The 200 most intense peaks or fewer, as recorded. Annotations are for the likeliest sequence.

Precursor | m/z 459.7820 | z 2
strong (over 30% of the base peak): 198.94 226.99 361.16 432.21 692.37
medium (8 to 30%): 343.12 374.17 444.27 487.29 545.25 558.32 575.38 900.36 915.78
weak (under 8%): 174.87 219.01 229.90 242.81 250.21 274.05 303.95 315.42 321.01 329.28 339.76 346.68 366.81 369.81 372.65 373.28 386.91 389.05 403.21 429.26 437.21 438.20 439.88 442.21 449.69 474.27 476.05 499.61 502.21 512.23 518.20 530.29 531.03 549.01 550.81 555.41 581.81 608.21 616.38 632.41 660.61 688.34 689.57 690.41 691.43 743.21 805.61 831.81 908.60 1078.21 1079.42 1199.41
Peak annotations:
- y3 +GER, 361.16
- y4 +A, 432.21
- y5 +L, 545.25
- y6 +F, 692.37
- y6 2+, 346.68
- b2 +IL, 226.99
- b3 +F, 374.17
- b4 +L, 487.29
- b5 +A, 558.32
- y3-H2O, 343.12
- a5, 530.29
Call: ILFLAGER (prob. 99%)
Elemental formula: C43H71N11O11; Calculated mass: 917.5335 Da; Matched intensity: 60%; Stretches of unproven order: G6-R8

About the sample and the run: Sample from Desulfonema magnum str. Montpellier. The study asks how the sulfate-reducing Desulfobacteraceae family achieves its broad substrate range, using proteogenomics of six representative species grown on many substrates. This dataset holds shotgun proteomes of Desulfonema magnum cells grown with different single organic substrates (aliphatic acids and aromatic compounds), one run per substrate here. Conditions of this sample: material: cells; medium: malate; extract: whole-cell lysate, in-solution tryptic digest (shotgun). Enzyme: trypsin. Instrument = Bruker Daltonics amaZon series. Low-resolution MS/MS; allow 0.5 m/z on fragment masses.